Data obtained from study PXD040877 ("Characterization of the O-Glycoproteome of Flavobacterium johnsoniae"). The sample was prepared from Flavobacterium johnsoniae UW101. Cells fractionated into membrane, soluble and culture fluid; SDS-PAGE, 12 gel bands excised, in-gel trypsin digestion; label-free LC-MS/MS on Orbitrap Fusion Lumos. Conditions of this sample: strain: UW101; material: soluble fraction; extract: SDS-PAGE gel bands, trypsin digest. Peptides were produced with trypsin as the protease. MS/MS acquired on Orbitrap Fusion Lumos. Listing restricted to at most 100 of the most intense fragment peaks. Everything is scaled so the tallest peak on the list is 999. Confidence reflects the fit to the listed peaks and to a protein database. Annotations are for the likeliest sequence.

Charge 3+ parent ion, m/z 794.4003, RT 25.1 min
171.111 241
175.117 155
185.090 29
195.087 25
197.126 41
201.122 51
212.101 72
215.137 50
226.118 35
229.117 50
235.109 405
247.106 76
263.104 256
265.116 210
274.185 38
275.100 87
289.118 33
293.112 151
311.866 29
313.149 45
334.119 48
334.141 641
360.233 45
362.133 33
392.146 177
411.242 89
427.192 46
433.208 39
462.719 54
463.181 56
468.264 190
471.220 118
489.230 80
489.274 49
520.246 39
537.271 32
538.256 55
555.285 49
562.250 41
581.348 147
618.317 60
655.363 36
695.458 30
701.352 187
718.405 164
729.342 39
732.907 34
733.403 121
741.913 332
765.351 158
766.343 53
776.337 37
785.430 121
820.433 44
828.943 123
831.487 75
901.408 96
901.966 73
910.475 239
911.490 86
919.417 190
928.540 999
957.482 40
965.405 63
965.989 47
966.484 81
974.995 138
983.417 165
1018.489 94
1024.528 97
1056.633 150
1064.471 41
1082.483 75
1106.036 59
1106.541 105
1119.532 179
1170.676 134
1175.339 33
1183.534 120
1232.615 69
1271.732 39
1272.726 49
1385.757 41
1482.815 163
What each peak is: {"y8": 928.540, "b3": 334.141, "VM(diox)-CO internal": 235.109, "y13 2+": 741.913, "VM(diox) internal": 263.104, "b2": 171.111, "y16 2+": 910.475, "EY-CO internal": 265.116, "y4": 468.264, "M(diox)VE internal": 392.146, "y6": 718.405, "y13": 1482.815, "y1": 175.117, "EY internal": 293.112, "y9": 1056.633, "y5": 581.348, "y17 2+": 974.995, "y10": 1170.676, "y15 2+": 828.943, "y13-NH3 2+": 733.403, "y14 2+": 785.430, "y19 2+ isotope": 1106.541, "y18 2+": 1024.528, "y3": 411.242, "EY-H2O internal": 275.100, "y17-NH3 2+": 966.484, "y7": 831.487, "y16-NH3 2+": 901.966, "PN internal": 212.101, "y19 2+": 1106.036, "VE-CO internal": 201.122, "VE internal": 229.117, "y11 isotope": 1272.726, "PNTNK internal": 555.285, "y17-H2O 2+": 965.989, "PNTN internal": 427.192, "PNT internal": 313.149, "y15-NH3 2+": 820.433, "y12": 1385.757, "b5": 562.250, "b4": 433.208, "y11": 1271.732, "y2": 274.185, "PLHLGH internal": 655.363, "y13-H2O 2+": 732.907, "SP internal": 185.090, "GH internal": 195.087}
Proposed sequence: AVM(diox)VEYSSPNTNKPLHLGHVR
Confidence: 90%
Elemental formula: C103H165N31O32S | Monoisotopic mass: 2380.1958 Da | Mass error: -7.0 ppm | Intensity explained: 71% | Bond coverage: 19 of 20 | From protein: Arginine--tRNA ligase (argS, A5FND6) | Position in protein: 115-135 | Species: Flavobacterium johnsoniae